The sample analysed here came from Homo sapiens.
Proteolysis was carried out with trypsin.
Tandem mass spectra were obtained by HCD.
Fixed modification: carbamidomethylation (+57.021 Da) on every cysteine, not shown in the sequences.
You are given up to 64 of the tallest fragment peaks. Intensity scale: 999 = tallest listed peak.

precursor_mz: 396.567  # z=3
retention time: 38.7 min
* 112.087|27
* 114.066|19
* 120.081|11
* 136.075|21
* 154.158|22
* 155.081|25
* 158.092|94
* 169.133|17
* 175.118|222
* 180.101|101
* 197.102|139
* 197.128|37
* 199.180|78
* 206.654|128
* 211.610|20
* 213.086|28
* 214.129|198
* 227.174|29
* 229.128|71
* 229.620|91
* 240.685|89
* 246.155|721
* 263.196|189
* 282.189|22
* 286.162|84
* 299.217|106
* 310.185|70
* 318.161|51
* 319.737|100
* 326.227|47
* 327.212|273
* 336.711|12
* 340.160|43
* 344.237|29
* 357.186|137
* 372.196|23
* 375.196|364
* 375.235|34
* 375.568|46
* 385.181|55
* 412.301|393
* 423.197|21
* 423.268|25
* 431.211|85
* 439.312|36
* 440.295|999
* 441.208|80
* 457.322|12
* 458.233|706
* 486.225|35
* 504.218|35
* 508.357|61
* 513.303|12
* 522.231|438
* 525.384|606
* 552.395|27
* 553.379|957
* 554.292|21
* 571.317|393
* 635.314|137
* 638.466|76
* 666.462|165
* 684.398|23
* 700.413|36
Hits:
  GRLLILM[Oxidation]EAR (high)
Elemental formula: C51H94N16O14S
Calculated monoisotopic mass: 1186.6856 Da
Cleavages seen: 8 of 9
Protein match: Isoleucine--tRNA ligase, cytoplasmic (IARS1, P41252)
Order taken from the database: G1-R2
Fragment ions: 440.30 [b4]; 553.38 [b5]; 246.16 [y2]; 458.23 [y4-CH4SO]; 525.38 [a5]; 522.23 [y4]; 412.30 [a4]; 571.32 [y5-CH4SO]; 375.20 [y3]; 327.21 [b3]; 175.12 [y1]; 214.13 [b2]; 666.46 [b6]; 197.10 [b2-NH3]; 635.31 [y5]; 357.19 [y3-H2O]; 299.22 [a3]; 158.09 [y1-NH3]; 286.16 [y5-CH4SO++]; 199.18 [int LL-CO]; 638.47 [a6]; 229.13 [y2-NH3]; 310.19 [b3-NH3]; 318.16 [y5++]; 375.57 [precursor-CH4SO+++ M+1]; 504.22 [y4-H2O]; 375.24 [precursor-CH4SO+++]; 227.17 [int LL]; 112.09 [R-NH3 immonium]; 423.27 [b4-NH3]; 684.40 [y6-CH4SO]